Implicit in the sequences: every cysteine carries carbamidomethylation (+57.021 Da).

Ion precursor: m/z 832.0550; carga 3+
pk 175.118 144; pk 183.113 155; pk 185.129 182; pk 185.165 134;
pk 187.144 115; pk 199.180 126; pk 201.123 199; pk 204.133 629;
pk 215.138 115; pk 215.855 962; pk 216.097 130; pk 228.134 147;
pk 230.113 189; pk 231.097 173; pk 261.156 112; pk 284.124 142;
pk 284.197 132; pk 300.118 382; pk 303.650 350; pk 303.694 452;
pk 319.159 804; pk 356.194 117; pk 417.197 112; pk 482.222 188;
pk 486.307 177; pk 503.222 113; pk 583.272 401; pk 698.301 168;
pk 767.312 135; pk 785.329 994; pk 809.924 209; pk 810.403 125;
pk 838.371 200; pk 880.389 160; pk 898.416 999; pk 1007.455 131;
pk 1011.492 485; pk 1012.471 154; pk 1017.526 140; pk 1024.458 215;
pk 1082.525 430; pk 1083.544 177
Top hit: LNQM[Oxidation]STFWTESAAILSDTYN[Deamidated]GK - 0.99
Elemental formula: C109H164N26O39S
Monoisotopic mass: 2493.1370 Da
Precursor mass error: +2.5 ppm
Bond coverage: 14 of 21
Protein's organism: Streptococcus mutans
Observed mass: 2493.143 Da
Residues the ladder does not order: L1-N2, S5-F7, T9-A12, G21-K22
Peak assignments: 183.113 internal-LS-H2O | 185.129 internal-AI | 201.123 internal-LS | 204.133 y2 | 228.134 b2 | 230.113 internal-SAA | 231.097 internal-TE | 319.159 y3 | 356.194 b3 | 417.197 internal-LSDT | 482.222 y4 | 503.222 b4 | 583.272 y5 | 698.301 y6 | 767.312 y7-H2O | 785.329 y7 | 838.371 b7 | 880.389 y8-H2O | 898.416 y8 | 1011.492 y9 | 1024.458 b8 | 1082.525 y10

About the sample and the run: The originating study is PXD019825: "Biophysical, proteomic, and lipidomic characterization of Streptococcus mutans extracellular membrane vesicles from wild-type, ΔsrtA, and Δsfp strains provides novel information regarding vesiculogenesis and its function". The sample was taken from Streptococcus mutans serotype C. Conditions of this sample: material: cytoplasmic membrane; medium: Terleckyj defined medium; genotype: wild type. Protein cleavage by trypsin. Spectra from Q Exactive HF.